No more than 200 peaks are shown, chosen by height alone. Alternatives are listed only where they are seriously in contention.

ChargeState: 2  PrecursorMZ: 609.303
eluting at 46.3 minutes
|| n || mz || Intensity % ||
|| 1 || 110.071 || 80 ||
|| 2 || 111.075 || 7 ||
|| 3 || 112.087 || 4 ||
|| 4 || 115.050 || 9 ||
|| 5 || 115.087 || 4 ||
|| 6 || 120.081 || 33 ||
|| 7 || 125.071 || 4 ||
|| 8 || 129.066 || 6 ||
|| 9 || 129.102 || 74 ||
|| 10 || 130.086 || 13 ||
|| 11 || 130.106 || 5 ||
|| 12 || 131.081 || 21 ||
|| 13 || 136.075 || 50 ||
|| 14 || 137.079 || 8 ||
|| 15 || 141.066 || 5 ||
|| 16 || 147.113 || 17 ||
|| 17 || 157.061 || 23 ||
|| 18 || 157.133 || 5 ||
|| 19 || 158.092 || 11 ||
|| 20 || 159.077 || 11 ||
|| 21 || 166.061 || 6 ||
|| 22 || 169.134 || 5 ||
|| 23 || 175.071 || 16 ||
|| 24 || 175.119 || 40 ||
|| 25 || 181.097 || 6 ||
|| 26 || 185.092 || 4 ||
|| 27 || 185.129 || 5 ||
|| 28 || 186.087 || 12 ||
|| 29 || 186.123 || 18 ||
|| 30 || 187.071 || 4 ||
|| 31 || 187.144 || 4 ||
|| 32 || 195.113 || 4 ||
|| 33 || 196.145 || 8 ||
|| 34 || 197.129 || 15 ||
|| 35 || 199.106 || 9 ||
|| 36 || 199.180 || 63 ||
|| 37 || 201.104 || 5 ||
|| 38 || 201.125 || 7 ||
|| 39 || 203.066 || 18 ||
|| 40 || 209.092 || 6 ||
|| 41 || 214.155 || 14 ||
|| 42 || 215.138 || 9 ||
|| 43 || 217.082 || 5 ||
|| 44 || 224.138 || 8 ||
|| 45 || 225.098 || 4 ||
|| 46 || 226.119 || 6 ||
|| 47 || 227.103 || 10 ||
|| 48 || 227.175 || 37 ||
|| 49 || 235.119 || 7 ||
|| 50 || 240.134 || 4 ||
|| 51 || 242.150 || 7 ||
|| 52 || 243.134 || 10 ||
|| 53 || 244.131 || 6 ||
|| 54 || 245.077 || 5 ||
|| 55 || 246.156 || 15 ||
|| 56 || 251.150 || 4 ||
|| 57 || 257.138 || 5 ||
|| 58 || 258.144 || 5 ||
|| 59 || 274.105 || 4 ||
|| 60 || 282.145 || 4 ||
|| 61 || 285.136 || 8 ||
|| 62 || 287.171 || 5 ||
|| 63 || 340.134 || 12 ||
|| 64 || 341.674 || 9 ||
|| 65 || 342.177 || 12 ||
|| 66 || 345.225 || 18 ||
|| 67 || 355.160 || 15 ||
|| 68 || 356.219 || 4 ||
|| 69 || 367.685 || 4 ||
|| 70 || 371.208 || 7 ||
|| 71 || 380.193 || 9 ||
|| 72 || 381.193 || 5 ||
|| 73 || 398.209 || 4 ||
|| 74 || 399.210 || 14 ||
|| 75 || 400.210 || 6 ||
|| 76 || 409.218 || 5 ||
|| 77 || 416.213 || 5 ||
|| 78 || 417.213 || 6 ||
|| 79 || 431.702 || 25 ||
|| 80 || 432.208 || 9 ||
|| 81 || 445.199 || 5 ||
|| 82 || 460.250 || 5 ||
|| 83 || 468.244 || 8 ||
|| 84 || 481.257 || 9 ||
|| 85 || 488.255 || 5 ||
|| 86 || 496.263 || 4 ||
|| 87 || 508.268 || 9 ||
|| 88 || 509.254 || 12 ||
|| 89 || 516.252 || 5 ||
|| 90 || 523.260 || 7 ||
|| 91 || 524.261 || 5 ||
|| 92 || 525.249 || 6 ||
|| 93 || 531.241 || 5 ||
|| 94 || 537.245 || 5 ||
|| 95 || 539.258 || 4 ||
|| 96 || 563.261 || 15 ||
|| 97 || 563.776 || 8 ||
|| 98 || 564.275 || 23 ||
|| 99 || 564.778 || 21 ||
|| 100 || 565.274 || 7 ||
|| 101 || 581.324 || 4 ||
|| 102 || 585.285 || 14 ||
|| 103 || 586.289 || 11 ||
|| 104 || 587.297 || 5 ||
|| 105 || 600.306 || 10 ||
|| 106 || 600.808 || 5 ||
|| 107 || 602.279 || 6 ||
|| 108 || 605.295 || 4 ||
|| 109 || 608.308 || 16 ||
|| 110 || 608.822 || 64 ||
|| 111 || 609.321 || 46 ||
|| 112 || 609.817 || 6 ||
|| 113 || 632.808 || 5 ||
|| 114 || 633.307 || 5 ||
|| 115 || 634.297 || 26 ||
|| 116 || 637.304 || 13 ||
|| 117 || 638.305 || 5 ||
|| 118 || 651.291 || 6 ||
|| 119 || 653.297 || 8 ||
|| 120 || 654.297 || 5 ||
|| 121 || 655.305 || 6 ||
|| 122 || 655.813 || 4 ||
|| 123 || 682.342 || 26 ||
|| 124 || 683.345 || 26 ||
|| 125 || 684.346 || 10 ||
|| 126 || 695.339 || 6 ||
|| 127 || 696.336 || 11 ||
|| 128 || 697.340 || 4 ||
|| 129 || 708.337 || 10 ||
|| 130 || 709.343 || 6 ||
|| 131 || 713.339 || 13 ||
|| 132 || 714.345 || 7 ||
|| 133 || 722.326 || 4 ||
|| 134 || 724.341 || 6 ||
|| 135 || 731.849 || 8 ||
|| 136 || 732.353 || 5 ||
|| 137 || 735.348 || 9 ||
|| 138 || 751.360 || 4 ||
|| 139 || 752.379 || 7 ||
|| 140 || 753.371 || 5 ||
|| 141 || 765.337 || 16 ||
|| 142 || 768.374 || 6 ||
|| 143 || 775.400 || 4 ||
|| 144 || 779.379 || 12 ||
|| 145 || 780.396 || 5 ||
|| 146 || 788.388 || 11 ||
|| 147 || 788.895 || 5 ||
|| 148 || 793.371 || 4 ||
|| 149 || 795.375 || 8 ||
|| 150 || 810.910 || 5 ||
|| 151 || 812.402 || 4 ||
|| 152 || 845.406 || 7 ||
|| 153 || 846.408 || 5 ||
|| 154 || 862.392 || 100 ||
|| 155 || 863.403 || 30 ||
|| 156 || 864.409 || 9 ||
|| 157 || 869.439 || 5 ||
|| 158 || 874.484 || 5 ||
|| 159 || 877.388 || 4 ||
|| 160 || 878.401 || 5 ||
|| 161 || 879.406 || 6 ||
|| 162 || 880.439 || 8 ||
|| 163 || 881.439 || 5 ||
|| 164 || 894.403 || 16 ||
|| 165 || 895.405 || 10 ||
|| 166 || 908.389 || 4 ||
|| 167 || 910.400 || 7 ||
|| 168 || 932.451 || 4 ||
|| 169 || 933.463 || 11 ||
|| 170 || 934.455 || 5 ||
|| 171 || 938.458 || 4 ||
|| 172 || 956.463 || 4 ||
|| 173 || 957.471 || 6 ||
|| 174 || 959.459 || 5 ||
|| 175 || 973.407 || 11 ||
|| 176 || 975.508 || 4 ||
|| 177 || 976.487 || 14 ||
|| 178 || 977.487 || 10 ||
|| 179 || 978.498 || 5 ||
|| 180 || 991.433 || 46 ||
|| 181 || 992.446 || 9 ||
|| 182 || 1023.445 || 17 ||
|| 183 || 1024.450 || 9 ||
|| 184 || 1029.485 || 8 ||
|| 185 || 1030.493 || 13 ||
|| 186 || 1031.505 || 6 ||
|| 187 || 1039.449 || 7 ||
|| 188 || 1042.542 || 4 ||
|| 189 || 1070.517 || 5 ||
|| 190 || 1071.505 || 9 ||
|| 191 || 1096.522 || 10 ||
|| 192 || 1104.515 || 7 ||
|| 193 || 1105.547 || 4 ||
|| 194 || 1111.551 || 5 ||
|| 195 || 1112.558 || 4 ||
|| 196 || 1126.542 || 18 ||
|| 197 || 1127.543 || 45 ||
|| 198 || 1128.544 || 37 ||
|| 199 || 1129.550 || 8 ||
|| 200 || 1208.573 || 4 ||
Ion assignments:
- 175.12: y1
- 345.23: y3
- 460.25: y4
- 563.26: y5
- 634.30: y6
- 765.34: y7
- 862.39: y8
- 431.70: y8^2
- 991.43: y9
- 1104.52: y10
- 227.18: b2
- 356.22: b3
- 158.09: y1-17
- 199.18: a2
- 112.09: imm R-17
- 432.21: y8^2+i
- 863.40: y8+i
- 864.41: y8+2i
- 992.45: y9+i
Rank 1: IIEPMACDGLR
Reliability: 99%
PTMs: none
Molecular formula: C51H88N14O16S2
Theoretical neutral mass: 1216.5944 Da
Matched intensity: 21%
Measured neutral mass: 1216.591 Da
Order taken from the database: G9-L10

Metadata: Species in the dataset: Homo sapiens and Mus musculus. Sample details: strain: C57BL/6; material: cerebellum; genotype: wild type; extract: whole tissue lysate (8 M urea); method: Orbitrap Exploris 480. The protease here was trypsin. Spectra were acquired by HCD fragmentation.